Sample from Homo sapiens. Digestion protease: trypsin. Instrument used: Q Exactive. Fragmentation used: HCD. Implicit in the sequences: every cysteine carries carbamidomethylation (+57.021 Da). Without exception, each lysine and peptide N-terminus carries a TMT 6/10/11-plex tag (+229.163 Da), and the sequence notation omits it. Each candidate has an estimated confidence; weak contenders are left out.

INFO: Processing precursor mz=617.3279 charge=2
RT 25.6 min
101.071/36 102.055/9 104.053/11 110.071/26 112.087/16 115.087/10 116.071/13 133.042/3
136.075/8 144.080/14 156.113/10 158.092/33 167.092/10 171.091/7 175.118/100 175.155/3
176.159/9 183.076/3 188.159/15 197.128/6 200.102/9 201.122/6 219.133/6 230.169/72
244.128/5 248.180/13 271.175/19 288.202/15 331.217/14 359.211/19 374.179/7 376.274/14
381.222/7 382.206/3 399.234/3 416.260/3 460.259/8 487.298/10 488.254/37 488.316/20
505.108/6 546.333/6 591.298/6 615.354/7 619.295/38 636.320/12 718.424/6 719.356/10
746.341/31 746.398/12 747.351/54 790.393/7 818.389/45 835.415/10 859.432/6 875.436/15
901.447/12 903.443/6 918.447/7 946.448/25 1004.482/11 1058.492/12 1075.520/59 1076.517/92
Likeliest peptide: EEMQAQLR (0.99)
Molecular formula: C48[13C]4H89N14[15N]O17S | Calculated monoisotopic mass: 1232.6386 Da | Intensity explained: 57% | Bonds covered: 7 of 7 | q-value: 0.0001
Assigned peaks: 175.118 y1+ | 288.202 y2+ | 416.260 y3+ | 487.298 y4+ | 615.354 y5+ | 746.398 y6+ | 875.436 y7+ | 359.211 b1+ | 488.254 b2+ | 619.295 b3+ | 747.351 b4+ | 818.389 b5+ | 946.448 b6+ | 158.092 y1-NH3+ | 271.175 y2-NH3+ | 399.234 y3-NH3+ | 331.217 a1+ | 460.259 a2+ | 591.298 a3+ | 719.356 a4+ | 790.393 a5+ | 918.447 a6+ | 200.102 internal-QA | 101.071 immonium Q | 102.055 immonium E | 104.053 immonium M | 112.087 immonium R-NH3 | 230.169 intact tag